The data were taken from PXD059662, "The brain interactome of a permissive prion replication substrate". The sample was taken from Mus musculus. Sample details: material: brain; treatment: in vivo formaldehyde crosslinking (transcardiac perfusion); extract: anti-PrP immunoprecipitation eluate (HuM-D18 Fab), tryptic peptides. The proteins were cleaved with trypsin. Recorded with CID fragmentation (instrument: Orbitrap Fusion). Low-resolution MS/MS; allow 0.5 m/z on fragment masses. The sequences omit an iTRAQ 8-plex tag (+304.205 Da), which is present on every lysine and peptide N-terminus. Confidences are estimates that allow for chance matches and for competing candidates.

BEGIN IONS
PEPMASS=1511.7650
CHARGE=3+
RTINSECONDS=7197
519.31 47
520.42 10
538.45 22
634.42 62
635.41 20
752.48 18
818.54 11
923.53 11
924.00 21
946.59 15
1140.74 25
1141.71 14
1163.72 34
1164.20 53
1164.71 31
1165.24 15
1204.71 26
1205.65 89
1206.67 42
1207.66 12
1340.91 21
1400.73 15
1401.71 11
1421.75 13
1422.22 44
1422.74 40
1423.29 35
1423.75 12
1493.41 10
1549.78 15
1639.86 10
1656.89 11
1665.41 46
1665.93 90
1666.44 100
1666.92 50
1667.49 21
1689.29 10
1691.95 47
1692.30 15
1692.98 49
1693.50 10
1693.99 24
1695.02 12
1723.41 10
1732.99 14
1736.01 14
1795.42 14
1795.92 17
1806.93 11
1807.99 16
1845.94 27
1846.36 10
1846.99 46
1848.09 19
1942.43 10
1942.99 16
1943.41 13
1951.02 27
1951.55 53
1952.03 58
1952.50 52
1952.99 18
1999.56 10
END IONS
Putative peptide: VDN[Deamidated]ALQSGNSQESVTEQDSKDSTYSLSSTLTLSK
Estimated confidence: moderate
Alternatives: VDNALQ[Deamidated]SGNSQESVTEQDSKDSTYSLSSTLTLSK (very low); VDNALQSGN[Deamidated]SQESVTEQDSKDSTYSLSSTLTLSK (very low)
Assigned peaks, assuming the first:
519.31 → b2
538.45 → y2
634.42 → b3
635.41 → b3 isotope
752.48 → y4
818.54 → b5
946.59 → b6
1140.74 → y8
1141.71 → y8 isotope
1163.72 → y16²⁺
1204.71 → b9
1340.91 → y10
1400.73 → y20²⁺
1421.75 → b21²⁺
1493.41 → y22²⁺
1665.41 → y25²⁺
1691.95 → y13
1806.93 → y14
1807.99 → a15